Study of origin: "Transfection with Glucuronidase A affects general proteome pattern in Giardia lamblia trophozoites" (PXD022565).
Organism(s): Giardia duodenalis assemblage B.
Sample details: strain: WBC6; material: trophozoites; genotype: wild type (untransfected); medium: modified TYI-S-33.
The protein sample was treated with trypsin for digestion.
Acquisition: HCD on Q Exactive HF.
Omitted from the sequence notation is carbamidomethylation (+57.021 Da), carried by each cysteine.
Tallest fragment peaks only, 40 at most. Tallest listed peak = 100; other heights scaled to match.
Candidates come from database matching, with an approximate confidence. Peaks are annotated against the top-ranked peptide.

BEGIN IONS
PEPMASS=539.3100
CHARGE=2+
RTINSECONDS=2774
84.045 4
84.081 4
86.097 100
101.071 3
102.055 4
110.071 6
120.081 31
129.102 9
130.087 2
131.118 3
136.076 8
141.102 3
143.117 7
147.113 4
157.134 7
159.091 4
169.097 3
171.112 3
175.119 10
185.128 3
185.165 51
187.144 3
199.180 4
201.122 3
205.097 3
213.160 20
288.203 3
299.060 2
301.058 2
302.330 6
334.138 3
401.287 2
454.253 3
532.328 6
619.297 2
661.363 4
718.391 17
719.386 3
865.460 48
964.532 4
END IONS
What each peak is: y1 +R 175.12; y2 +L 288.20; y3 +I 401.29; y4 +M 532.33; y6 +GE 718.39; y7 +F 865.46; y8 +V 964.53; b2 +IV 213.16; a2 185.17; int FG 205.10; int FGE 334.14; immonium E-H2O 84.05; immonium L/I 86.10; immonium E 102.06; immonium F 120.08
Candidates:
1. IVFGEMILR [0.99]
Monoisotopic mass: 1076.6052 Da
Mass error: +0.2 ppm
Explained intensity: 75%
Bonds covered: 7 of 8
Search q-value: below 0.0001
Species: Giardia duodenalis
Measured neutral mass: 1076.605 Da
Residues the ladder does not order: G4-E5